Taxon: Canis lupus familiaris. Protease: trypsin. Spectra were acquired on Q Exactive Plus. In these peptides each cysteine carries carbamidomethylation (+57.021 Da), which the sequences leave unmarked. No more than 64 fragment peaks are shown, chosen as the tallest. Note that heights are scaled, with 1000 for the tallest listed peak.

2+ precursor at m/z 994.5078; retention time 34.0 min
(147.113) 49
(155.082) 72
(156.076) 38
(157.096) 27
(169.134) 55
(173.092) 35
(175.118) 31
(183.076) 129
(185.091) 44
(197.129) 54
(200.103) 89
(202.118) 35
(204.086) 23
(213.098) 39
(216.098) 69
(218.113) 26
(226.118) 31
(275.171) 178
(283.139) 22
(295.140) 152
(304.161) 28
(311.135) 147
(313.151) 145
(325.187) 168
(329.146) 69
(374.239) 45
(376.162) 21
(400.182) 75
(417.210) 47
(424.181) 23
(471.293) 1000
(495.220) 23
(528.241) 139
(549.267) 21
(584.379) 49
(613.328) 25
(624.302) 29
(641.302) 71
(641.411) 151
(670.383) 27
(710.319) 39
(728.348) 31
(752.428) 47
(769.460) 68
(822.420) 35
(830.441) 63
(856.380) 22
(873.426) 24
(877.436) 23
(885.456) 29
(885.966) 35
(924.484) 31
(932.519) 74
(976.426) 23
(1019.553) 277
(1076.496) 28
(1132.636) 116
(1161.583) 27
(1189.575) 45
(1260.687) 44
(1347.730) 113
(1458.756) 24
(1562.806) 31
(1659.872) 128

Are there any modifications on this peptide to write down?
None to report.

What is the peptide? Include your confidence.
* EAQPSQSQISYQGLPVQK (99%)

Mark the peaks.
y(1) = 147.11, int(PS-CO) = 157.10, int(PV-CO) = 169.13, a(2) = 173.09, b(2)-H2O = 183.08, int(PS) = 185.09, int(PV) = 197.13, int(AQ) = 200.10, int(SQ) = 216.10, int(QP) = 226.12, y(2) = 275.17, int(QPS-H2O) = 295.14, b(3)-H2O = 311.14, int(QPS) = 313.15, int(PVQ) = 325.19, b(3) = 329.15, y(3) = 374.24, int(PSQS) = 400.18, y(4) = 471.29, b(5)-H2O = 495.22, int(PSQSQ) = 528.24, y(5) = 584.38, b(7)-H2O = 710.32, y(7)-NH3 = 752.43, y(7) = 769.46, y(15)²⁺ = 830.44, b(8) = 856.38, y(16)-H2O²⁺ = 885.46, y(16)-NH3²⁺ = 885.97, y(8) = 932.52, y(9) = 1019.55, y(10) = 1132.64, y(11) = 1260.69, y(12) = 1347.73, y(13)-NH3 = 1458.76, y(14) = 1562.81, y(15) = 1659.87

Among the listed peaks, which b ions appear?
b3 and b8.

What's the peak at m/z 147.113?
The peak at m/z 147.113 comes from y(1), that is, the last residue (K), charge 1+.